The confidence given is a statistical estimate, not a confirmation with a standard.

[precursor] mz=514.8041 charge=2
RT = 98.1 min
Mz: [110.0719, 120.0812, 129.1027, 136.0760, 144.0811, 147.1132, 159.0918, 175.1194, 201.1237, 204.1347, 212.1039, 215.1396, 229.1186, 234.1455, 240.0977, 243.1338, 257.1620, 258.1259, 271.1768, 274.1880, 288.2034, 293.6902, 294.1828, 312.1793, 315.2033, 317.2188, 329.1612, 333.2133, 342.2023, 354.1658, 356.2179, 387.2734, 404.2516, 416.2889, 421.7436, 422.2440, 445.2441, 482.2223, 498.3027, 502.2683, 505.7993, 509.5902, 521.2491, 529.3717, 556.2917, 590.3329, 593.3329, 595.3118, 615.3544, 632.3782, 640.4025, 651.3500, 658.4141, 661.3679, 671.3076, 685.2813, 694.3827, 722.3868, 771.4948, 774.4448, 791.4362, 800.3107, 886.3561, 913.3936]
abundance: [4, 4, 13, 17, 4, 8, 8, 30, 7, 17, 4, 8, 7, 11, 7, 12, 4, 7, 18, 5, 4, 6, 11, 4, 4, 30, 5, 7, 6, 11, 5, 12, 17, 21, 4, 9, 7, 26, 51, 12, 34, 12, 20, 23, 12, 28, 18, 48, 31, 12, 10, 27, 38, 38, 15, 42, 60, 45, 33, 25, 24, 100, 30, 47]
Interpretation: QELEIVLGK
Est. probability: 0.99
Molecular formula: C46H81N11O15
Theoretical neutral mass: 1027.5914 Da
Precursor error: +2.2 ppm
Share of listed intensity explained: 32%
Neutral mass: 1027.594 Da
Explained peaks: 694.38 is b6-18, 595.31 is b5-18, 658.41 is y6, 505.80 is precursor-18^2, 771.49 is y7, 317.22 is y3, 482.22 is b4-18, 529.37 is y5, 416.29 is y4, 204.13 is y2, 129.10 is y1-18, 354.17 is b3-17, 640.40 is y6-18, 147.11 is y1, 240.10 is b2-18, 342.20 is EIV internal, 356.22 is LEI internal

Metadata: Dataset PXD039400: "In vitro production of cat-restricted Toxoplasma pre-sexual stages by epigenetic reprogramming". The study's record names Homo sapiens and Toxoplasma gondii RH. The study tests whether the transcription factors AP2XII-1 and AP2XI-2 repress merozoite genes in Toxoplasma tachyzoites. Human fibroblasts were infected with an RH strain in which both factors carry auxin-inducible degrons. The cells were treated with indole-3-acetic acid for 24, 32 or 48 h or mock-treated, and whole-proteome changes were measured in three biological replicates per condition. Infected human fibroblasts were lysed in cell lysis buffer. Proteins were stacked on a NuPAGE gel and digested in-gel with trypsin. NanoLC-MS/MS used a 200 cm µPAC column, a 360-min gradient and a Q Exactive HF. Sample conditions: strain: RH AP2XII-1 mAID / AP2XI-2 mAID; material: infected human foreskin fibroblast cells; genotype: AP2XII-1 and AP2XI-2 conditional double knockdown (auxin-inducible degron); treatment: indole-3-acetic acid (AP2 depletion); time: 48 h; medium: DMEM with 10% fetal bovine serum. For digestion, trypsin was used. Spectra were acquired on Q Exactive HF.